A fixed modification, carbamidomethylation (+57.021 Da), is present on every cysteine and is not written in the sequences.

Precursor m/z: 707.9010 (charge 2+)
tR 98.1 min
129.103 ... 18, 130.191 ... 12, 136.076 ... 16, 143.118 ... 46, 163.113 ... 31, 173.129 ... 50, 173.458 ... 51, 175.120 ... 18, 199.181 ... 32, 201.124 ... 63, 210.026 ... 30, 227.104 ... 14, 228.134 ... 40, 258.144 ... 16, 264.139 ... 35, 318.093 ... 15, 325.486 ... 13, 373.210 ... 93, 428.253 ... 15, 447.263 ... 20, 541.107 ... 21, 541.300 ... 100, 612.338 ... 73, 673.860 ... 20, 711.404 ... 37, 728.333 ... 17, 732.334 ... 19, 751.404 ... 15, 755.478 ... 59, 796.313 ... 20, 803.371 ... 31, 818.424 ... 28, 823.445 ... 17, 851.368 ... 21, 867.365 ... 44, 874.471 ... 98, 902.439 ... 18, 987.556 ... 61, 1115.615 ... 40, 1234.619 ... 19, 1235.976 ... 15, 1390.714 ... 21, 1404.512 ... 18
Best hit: SIVQLYVAPAPEK
Assignment confidence: almost certain, 99%
Also possible: none found
Theoretical neutral mass: 1413.7868 Da
Cleavages seen: 8 of 12
Protein: Proton-coupled folate transporter (SLC46A1, Q96NT5)
Residues: 250-262
Ions assigned: 129.103 -> y1-18, 136.076 -> imm Y, 173.129 -> a2, 201.124 -> b2, 227.104 -> internal PE, 228.134 -> internal VQ, 258.144 -> y2-18, 373.210 -> y3, 428.253 -> b4, 447.263 -> internal LYVA, 541.300 -> y5, 612.338 -> y6, 711.404 -> y7, 874.471 -> y8, 987.556 -> y9, 1115.615 -> y10

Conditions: The analysed material came from Homo sapiens. Experimental condition: strain: Huh7.5; material: hepatoma cells; treatment: transfected with eYFP-ATZ; extract: GFP-Trap pull-down of eYFP-ATZ. The peptides come from proteins digested with trypsin. The method of fragmentation was HCD.